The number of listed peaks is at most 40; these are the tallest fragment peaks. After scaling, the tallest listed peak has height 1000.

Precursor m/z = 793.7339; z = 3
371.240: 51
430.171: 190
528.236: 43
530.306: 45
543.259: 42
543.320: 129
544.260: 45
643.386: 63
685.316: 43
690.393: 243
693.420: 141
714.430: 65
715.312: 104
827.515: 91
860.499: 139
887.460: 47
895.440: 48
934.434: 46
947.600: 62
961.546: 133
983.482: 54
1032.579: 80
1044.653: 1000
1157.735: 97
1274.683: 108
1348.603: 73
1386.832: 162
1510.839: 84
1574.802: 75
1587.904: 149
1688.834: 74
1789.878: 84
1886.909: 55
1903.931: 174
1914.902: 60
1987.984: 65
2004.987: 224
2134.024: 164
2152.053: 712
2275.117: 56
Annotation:
mz,ion
371.240,y3
543.320,y5
690.393,y6
860.499,y8
961.546,y9
1032.579,y10
1274.683,y12
1574.802,y14
1688.834,y16
1789.878,y17
895.440,y17++
1903.931,y18
2004.987,y19
2152.053,y20
1886.909,y18-NH3
1987.984,y19-NH3
2134.024,y20-H2O
ID: NIFTNTGGHYNQATGIFTAPVR
Assignment confidence: confident, 99%
Precursor error: +1.3 ppm | Bonds covered: 13 of 21 | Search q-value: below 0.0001 | Residues whose order the peaks leave open: N1-I2, H9-Y10, N11-Q12, G15-I16, T18-A19, P20-R22
Looks chimeric with: SNPMLPPHVVLAIAK (2+, m/z 793.96): b5 543.259, y9 947.600, y10 1044.653, y11 1157.735

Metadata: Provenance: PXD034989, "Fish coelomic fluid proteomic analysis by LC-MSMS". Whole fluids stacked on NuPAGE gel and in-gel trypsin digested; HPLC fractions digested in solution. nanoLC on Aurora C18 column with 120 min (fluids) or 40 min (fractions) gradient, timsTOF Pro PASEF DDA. The peptides come from proteins digested with trypsin. The mass spectrometer used for acquisition was timsTOF Pro.